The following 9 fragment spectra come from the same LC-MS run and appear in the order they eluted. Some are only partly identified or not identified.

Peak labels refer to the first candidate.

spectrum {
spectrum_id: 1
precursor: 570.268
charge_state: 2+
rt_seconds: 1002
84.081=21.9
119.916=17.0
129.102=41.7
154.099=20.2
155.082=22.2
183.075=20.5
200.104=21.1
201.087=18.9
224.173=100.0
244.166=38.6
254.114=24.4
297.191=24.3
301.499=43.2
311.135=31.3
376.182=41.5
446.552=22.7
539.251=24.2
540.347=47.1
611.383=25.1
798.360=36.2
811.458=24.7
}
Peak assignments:
m/z 376.182: y3
m/z 539.251: y4
m/z 798.360: y7
m/z 200.104: b2
m/z 129.102: y1-H2O
m/z 183.075: b2-NH3
m/z 254.114: b3-NH3
m/z 84.081: immonium K-NH3
Suggested sequence: QAAASTAYNDK, 0.80; or other, 0.20

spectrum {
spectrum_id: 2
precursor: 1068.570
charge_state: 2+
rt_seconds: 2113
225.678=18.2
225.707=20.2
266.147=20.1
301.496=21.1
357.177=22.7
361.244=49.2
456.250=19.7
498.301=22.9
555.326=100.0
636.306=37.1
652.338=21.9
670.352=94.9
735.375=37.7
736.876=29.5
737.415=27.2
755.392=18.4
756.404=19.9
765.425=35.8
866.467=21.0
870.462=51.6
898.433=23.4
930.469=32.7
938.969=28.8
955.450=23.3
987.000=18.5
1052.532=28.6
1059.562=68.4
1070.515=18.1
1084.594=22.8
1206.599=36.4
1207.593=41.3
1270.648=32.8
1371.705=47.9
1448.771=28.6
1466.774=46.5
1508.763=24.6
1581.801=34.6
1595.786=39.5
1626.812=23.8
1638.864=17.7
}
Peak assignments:
m/z 361.244: y3
m/z 498.301: y4
m/z 555.326: y5
m/z 670.352: y6
m/z 870.462: y8
m/z 1084.594: y10
m/z 1270.648: y12
m/z 1371.705: y13
m/z 1508.763: y14
m/z 1595.786: y15
m/z 765.425: b7
m/z 866.467: b8
m/z 1052.532: b10
m/z 1466.774: b14
m/z 1581.801: b15
m/z 938.969: b18^2
m/z 652.338: y6-H2O
m/z 1448.771: b14-H2O
m/z 987.000: b19-NH3^2
m/z 1059.562: precursor-H2O^2
Suggested sequence: LKAEVSHTADTITVDGHTIK, 0.98
Mods: none
Monoisotopic mass: 2135.1222 Da

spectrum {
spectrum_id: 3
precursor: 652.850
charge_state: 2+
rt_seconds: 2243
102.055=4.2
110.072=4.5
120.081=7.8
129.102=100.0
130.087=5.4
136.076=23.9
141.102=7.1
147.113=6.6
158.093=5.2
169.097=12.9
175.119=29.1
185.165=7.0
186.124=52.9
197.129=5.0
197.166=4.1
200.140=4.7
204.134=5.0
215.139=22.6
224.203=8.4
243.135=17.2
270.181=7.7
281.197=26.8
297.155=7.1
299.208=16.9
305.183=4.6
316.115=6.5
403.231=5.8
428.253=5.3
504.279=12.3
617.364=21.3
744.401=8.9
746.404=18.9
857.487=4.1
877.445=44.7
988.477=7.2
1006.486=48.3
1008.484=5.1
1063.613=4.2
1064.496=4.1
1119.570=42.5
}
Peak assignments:
m/z 175.119: y1
m/z 403.231: y3
m/z 504.279: y4
m/z 617.364: y5
m/z 746.404: y6
m/z 877.445: y7
m/z 1006.486: y8
m/z 1119.570: y9
m/z 186.124: b2
m/z 299.208: b3
m/z 428.253: b4
m/z 158.093: y1-NH3
m/z 988.477: y8-H2O
m/z 169.097: b2-NH3
m/z 281.197: b3-H2O
m/z 197.129: internal-LT-H2O
m/z 215.139: internal-LT
m/z 243.135: internal-LE
m/z 102.055: immonium E
Suggested sequence: GKLEMELTVER, 0.99
Mods: none
Monoisotopic mass: 1303.6806 Da

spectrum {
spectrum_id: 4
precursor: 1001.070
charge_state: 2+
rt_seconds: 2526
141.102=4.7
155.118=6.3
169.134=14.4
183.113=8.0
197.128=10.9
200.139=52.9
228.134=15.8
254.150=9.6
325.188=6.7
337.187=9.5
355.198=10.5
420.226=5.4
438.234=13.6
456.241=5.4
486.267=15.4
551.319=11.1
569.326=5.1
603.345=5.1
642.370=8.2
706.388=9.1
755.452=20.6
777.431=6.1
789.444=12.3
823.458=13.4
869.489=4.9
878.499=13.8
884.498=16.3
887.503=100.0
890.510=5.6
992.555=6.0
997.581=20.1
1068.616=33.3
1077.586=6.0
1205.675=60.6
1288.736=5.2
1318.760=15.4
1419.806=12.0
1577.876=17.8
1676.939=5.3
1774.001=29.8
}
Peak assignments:
m/z 486.267: y6
m/z 642.370: y7
m/z 755.452: y8
m/z 884.498: y9
m/z 997.581: y10
m/z 1068.616: y11
m/z 1205.675: y12
m/z 603.345: y12^2
m/z 1318.760: y13
m/z 1419.806: y14
m/z 1577.876: y16
m/z 789.444: y16^2
m/z 1676.939: y17
m/z 1774.001: y18
m/z 887.503: y18^2
m/z 228.134: b2
m/z 325.188: b3
m/z 878.499: y18-H2O^2
m/z 200.139: a2
m/z 992.555: precursor-NH3^2
m/z 169.134: internal-PV-CO
m/z 197.128: internal-PV
m/z 254.150: internal-PVG
m/z 355.198: internal-PVGT
m/z 569.326: internal-PVGTTI
Suggested sequence: NIPVGTTIHAIELRPGGGAK, 0.99
Mods: none
Monoisotopic mass: 2000.1167 Da

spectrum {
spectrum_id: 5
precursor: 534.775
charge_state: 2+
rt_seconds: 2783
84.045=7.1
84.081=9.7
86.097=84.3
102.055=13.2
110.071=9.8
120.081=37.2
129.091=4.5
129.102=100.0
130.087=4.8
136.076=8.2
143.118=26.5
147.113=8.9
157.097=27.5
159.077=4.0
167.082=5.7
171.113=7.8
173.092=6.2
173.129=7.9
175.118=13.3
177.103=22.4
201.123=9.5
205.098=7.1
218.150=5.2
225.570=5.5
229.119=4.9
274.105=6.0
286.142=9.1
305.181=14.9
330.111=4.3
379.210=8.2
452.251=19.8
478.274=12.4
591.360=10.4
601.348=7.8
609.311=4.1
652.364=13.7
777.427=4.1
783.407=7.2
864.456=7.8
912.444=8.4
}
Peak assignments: -
Suggested sequence: none found

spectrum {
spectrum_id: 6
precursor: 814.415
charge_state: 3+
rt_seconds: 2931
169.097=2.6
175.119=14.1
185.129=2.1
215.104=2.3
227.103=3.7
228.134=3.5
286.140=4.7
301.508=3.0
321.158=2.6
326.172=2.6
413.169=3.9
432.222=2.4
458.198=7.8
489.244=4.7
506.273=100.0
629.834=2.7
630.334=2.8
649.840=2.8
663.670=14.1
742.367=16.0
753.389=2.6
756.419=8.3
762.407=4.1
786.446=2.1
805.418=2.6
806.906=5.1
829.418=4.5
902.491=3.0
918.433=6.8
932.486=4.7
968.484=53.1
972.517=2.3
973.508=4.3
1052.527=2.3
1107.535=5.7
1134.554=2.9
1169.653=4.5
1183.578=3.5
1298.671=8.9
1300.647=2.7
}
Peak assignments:
m/z 175.119: y1
m/z 506.273: y4
m/z 918.433: y8
m/z 629.834: y11^2
m/z 806.906: y15^2
m/z 829.418: b7
m/z 1183.578: b11
m/z 762.407: b14^2
m/z 968.484: b18^2
m/z 1052.527: b20^2
m/z 321.158: y2-NH3
m/z 489.244: y4-NH3
m/z 169.097: internal-PA
m/z 185.129: internal-AL
m/z 227.103: internal-PE
m/z 286.140: internal-LDG
m/z 413.169: internal-PEAD
m/z 630.334: y11^2 isotope
Suggested sequence: [Gln->pyro-Glu]-QLLDGYRPGAEALRPEADPAYR, 0.90
Mods: cyclisation to pyroglutamate on the N-terminus
Monoisotopic mass: 2440.2135 Da

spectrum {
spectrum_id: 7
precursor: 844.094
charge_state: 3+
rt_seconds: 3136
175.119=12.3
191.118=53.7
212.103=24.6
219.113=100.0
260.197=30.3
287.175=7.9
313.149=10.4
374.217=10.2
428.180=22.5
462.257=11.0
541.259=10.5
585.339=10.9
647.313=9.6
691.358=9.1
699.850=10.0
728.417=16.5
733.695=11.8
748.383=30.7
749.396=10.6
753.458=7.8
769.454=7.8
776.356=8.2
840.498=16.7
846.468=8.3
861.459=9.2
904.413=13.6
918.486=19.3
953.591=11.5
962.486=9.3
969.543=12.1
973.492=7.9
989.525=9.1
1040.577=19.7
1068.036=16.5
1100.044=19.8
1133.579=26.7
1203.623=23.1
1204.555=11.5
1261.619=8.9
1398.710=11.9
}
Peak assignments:
m/z 260.197: y2
m/z 462.257: y4
m/z 691.358: y7
m/z 748.383: y8
m/z 861.459: y9
m/z 918.486: y10
m/z 989.525: y11
m/z 1133.579: y13
m/z 1261.619: y14
m/z 1398.710: y15
m/z 699.850: y15^2
m/z 1100.044: y22^2
m/z 733.695: y22^3
m/z 219.113: b2
m/z 1068.036: y22-CH4SO^2
m/z 191.118: a2
m/z 212.103: internal-PN
m/z 313.149: internal-PNT
m/z 428.180: internal-PNTD
m/z 541.259: internal-PNTDI
Suggested sequence: FALPNTDILM[Oxidation]HQGSAGLGGTASDIK, 0.99
Mods: oxidation on M10
Monoisotopic mass: 2529.2533 Da

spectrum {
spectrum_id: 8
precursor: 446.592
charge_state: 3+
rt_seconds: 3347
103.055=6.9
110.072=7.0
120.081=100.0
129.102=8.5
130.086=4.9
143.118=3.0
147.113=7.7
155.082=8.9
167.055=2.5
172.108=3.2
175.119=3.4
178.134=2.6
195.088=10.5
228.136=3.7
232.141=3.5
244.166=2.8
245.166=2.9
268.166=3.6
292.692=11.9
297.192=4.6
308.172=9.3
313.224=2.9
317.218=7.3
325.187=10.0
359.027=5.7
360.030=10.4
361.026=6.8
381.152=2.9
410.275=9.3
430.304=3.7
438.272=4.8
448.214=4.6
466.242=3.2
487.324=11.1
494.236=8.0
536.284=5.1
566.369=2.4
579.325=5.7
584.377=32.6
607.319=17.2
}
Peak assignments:
m/z 147.113: y1
m/z 317.218: y3
m/z 430.304: y4
m/z 487.324: y5
m/z 244.166: y5^2
m/z 584.377: y6
m/z 292.692: y6^2
m/z 195.088: b2
m/z 308.172: b3
m/z 536.284: b5
m/z 607.319: b6
m/z 129.102: y1-H2O
m/z 130.086: y1-NH3
m/z 579.325: a6
m/z 155.082: internal-PG
m/z 228.136: internal-GLG
m/z 268.166: internal-PGL
m/z 325.187: internal-PGLG
m/z 438.272: internal-PGLGL
m/z 110.072: immonium H
m/z 120.081: immonium F
Suggested sequence: GHLLDAFPGLGLK, 0.99
Mods: none
Monoisotopic mass: 1336.7503 Da

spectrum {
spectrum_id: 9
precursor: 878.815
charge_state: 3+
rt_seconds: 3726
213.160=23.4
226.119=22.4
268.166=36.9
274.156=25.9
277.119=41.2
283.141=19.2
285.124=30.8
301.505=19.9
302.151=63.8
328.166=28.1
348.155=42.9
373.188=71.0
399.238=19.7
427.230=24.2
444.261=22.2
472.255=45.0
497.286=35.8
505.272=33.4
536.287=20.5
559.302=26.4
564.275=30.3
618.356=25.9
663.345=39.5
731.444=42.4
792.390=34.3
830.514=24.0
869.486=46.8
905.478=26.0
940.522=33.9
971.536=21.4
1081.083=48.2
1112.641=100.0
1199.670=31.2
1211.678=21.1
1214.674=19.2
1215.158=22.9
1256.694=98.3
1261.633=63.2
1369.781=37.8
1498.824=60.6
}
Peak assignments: -
Suggested sequence: not identified

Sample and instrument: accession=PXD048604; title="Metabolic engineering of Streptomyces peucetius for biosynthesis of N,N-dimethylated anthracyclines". Sample species: Streptomyces peucetius subsp. caesius. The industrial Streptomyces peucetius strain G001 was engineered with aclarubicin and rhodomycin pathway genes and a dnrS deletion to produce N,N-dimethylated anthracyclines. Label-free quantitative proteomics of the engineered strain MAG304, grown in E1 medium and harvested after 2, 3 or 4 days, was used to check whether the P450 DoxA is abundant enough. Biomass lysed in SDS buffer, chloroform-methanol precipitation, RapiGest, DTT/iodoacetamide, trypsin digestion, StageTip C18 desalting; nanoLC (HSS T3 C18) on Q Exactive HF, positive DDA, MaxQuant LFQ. Digestion of the proteins employed trypsin. Fragmentation by HCD; spectra measured on Q Exactive HF.